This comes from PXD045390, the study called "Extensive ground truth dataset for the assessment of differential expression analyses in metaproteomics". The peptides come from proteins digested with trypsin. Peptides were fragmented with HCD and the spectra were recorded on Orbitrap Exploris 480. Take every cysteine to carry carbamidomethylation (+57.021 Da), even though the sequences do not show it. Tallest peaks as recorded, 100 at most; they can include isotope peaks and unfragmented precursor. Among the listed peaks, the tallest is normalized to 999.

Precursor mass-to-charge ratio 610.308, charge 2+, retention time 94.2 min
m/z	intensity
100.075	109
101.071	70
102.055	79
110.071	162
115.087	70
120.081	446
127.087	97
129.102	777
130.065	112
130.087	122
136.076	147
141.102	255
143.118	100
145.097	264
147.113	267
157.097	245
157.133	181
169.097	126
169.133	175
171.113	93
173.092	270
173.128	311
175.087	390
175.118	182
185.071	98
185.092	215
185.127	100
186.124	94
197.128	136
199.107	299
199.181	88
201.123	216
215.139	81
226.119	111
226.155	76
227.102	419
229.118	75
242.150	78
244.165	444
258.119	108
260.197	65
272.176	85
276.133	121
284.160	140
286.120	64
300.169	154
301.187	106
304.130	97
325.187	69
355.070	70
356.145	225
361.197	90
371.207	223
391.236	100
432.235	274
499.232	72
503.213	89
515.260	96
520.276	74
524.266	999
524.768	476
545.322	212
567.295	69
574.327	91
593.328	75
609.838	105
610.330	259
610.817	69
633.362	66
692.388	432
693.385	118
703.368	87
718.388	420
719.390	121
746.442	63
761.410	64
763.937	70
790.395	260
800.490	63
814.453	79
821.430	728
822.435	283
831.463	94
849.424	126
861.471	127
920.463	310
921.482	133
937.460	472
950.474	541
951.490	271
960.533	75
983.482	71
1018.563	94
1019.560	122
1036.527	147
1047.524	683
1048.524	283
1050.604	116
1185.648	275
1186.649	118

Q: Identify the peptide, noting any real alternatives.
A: ATPEEFIAWR (99%)

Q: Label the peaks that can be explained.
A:
- y(1), 175.118
- y(2), 361.197
- y(3), 432.235
- y(4), 545.322
- y(5), 692.388
- y(6), 821.430
- y(7), 950.474
- y(8), 1047.524
- y(8) 2+, 524.266
- b(2), 173.092
- y(8)-H2O 2+, 515.260
- a(2), 145.097
- a(3), 242.150
- int PEE, 356.145
- int IAW, 371.207
- int PEEF, 503.213
- immonium E, 102.055
- immonium F, 120.081
- y(8) 2+ iso1, 524.768
- y(5) iso1, 693.385
- y(6) iso1, 822.435
- y(8) iso1, 1048.524